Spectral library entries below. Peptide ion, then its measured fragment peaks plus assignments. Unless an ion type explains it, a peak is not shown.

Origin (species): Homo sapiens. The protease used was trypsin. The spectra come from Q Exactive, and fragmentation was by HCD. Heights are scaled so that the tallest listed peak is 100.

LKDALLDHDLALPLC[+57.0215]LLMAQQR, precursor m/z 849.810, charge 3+
175.12: 16 (y1) | 183.15: 26 (internal LP-28) | 211.15: 19 (internal LP) | 371.18: 20 (internal PLC[+57.0215]) | 431.24: 14 (y3) |
484.27: 11 (y4-18) | 502.28: 36 (y4) | 567.82: 10 (b10(2+)) | 603.34: 26 (b11(2+)) | 615.34: 26 (y10(2+)) |
633.32: 65 (y5) | 659.88: 19 (b12(2+)) | 708.42: 17 (b13(2+)) | 746.41: 62 (y6) | 844.98: 11 (b15(2+)) |
859.49: 42 (y7) | 901.51: 17 (b16(2+)) | 1019.53: 73 (y8) | 1132.61: 22 (y9) | 1134.62: 15 (b10) |
1205.67: 42 (b11) | 1229.67: 100 (y10) | 1318.75: 78 (b12) | 1325.71: 11 (y11-17)
Est. probability: 0.99